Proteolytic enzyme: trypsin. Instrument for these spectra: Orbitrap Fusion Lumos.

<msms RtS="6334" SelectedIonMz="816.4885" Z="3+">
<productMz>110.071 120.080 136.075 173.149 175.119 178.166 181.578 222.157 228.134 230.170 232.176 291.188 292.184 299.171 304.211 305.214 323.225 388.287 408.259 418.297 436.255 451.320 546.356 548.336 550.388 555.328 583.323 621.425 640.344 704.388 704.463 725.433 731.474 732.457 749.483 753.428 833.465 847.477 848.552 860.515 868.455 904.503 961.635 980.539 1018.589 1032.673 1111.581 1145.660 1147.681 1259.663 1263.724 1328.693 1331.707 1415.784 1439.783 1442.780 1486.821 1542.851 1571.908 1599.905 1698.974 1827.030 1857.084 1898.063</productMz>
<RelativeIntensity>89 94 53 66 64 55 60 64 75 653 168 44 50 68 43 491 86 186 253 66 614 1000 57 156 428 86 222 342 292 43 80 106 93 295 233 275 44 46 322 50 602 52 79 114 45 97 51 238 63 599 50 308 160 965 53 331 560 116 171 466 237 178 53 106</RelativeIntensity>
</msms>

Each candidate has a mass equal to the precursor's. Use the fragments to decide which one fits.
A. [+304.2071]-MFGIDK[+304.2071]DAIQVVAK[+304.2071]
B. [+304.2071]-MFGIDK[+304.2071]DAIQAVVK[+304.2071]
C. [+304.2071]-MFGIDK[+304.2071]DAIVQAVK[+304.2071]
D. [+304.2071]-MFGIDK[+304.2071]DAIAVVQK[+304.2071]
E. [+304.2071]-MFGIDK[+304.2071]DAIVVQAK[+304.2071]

Choice C, [+304.2071]-MFGIDK[+304.2071]DAIVQAVK[+304.2071].

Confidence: secure
Annotation: 120.080 imm(F); 228.134 int VQ; 299.171 int VQA; 305.214 tag ion; 408.259 a1; 436.255 b1; 451.320 y1; 548.336 int DK[+304.2071]; 550.388 y2; 555.328 a2; 583.323 b2; 621.425 y3; 640.344 b3; 725.433 a4; 731.474 y4-H2O; 732.457 y4-NH3; 749.483 y4; 753.428 b4; 848.552 y5; 868.455 b5; 961.635 y6; 1032.673 y7; 1415.784 b7; 1486.821 b8; 1571.908 a9; 1599.905 b9; 1698.974 b10; 1827.030 b11; 1898.063 b12